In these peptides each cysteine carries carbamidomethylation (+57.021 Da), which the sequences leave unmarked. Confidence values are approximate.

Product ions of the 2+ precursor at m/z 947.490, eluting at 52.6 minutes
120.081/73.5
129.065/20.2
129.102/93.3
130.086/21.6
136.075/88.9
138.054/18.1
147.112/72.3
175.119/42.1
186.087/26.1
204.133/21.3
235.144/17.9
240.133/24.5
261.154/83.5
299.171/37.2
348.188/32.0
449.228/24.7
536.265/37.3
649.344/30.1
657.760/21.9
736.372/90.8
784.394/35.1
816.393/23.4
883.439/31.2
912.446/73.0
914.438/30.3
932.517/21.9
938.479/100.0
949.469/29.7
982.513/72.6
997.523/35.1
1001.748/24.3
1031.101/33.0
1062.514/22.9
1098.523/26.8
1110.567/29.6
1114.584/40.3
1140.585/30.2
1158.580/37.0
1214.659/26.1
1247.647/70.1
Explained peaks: 147.11 is y1 +K, 204.13 is y2 +G, 261.15 is y3 +G, 348.19 is y4 +S, 449.23 is y5 +T, 536.27 is y6 +S, 649.34 is y7 +L, 736.37 is y8 +S, 982.51 is y10 +FV, 1110.57 is y11 +Q, 1247.65 is y12 +H, 883.44 is y16^2, 784.39 is b6, 912.45 is b7 +Q, 1158.58 is b9 +FV, 129.10 is y1-H2O, 130.09 is y1-NH3, 240.13 is b2-H2O, 1140.59 is b9-H2O, 938.48 is prec-H2O^2, 120.08 is imm(F)
Matches: {"KQ[+0.9840]ELFHQFVSLSTSGGK": "99%"}
PTMs: deamidation on Q2
Chemical formula: C85H132N22O27
Theoretical neutral mass: 1892.9632 Da
Protein: HEAT repeat-containing protein 1 (HEATR1, Q9H583)
Protein's organism: Homo sapiens
Precursor neutral mass: 1892.965 Da

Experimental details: This sample is of Homo sapiens origin. The sample: run type: fraction series; strain: HEK293; material: cells; dose: 1 mg peptide; fraction: 06. Peptides were produced with trypsin as the protease. Which fragmentation method? HCD.